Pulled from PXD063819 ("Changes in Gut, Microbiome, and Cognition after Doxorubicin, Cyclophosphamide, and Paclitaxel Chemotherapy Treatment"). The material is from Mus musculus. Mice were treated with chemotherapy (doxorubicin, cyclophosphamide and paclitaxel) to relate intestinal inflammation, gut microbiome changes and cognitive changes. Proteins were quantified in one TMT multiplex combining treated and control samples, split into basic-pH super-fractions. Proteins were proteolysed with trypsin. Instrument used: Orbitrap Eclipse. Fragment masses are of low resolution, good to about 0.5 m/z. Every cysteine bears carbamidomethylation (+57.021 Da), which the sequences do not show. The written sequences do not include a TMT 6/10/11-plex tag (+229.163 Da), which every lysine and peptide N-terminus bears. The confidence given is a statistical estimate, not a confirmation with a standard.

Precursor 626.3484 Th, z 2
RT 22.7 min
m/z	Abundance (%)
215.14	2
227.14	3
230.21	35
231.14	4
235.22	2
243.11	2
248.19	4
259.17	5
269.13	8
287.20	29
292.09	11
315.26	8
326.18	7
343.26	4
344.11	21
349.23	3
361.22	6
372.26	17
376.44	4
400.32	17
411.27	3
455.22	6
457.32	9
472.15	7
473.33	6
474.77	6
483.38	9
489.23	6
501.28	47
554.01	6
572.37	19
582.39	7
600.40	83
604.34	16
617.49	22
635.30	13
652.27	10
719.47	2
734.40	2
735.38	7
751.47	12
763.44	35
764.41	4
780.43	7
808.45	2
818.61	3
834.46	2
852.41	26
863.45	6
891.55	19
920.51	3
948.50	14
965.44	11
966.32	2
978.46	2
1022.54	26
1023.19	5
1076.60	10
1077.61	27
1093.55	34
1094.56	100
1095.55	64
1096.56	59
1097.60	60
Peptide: GLTVYQGER
Confidence: 99%
Mods: only the fixed ones
Chemical formula: C52[13C]4H91N14[15N]O17
Protein match: Hephaestin (Heph, Q9Z0Z4)
Measured neutral mass: 1250.682 Da
Residues the ladder does not order: none
What each peak is: 259.17 a1, 287.20 b1, 343.26 y3-H2O, 344.11 y3-NH3, 361.22 y3, 372.26 a2, 376.44 y6(2+), 400.32 b2, 472.15 y4-NH3, 483.38 b3-H2O or y8(2+), 489.23 y4, 501.28 b3, 572.37 a4, 582.39 b4-H2O, 600.40 b4, 617.49 precursor-H2O(2+), 635.30 y5-NH3, 652.27 y5, 734.40 y6-NH3, 751.47 y6, 763.44 b5, 764.41 b5 isotope, 834.46 y7-H2O, 852.41 y7, 891.55 b6, 920.51 a7, 948.50 b7, 965.44 y8, 966.32 y8 isotope, 1077.61 b8